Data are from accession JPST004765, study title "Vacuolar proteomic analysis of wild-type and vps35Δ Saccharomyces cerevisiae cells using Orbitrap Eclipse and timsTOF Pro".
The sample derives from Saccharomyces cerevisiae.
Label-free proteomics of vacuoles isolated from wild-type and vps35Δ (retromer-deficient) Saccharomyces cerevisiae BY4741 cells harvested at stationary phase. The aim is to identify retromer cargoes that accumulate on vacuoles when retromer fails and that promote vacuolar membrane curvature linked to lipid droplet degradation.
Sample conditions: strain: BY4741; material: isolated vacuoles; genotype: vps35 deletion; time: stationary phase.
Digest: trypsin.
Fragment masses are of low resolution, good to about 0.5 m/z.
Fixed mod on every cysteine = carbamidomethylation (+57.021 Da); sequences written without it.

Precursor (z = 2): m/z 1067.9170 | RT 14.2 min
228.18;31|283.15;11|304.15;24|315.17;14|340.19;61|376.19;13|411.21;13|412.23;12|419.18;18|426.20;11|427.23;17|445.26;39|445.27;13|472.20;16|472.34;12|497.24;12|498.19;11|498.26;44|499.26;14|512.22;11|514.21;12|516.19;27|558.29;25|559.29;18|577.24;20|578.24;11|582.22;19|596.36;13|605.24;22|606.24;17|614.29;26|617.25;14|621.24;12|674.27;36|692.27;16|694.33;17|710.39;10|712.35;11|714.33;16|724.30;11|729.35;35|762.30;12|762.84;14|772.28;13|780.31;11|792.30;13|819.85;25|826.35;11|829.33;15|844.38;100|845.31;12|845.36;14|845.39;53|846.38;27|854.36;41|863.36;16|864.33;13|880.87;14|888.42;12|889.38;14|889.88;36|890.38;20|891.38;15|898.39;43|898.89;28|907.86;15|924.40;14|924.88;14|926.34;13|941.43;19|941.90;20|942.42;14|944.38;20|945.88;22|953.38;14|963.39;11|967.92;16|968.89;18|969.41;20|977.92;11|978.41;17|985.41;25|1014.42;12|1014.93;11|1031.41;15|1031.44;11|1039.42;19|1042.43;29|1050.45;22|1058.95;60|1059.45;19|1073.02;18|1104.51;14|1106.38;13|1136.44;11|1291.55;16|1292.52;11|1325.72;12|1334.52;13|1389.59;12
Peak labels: y3 (340.19); y4 (411.21); y5 (498.26); y7 (714.33); y8 (829.33); y9 (944.38); y10 (1031.41); y12 (1291.55); b2 (228.18); b3 (315.17); b5 (558.29); b7 (729.35); b8 (844.38); b9 (941.43); b10 (1104.51); y9-H2O (926.34); b4-H2O (426.20); b4-NH3 (427.23); b7-NH3 (712.35); b8-H2O (826.35); b9-NH3 (924.40); precursor-H2O++ (1058.95); y5 M+1 (499.26); b8 M+1 (845.31); y12 M+1 (1292.52)
Top hit: NISENGNDPYSDDTDSASSF
Certainty: almost certain
Other candidates: none
Chemical formula: C86H123N23O41
Error: -2.5 ppm
Measured neutral mass: 2133.819 Da
Termini: one end was not made by the enzyme
Stretches of unproven order: N1-I2, E4-N5, G6-N7, T14-D15, S18-F20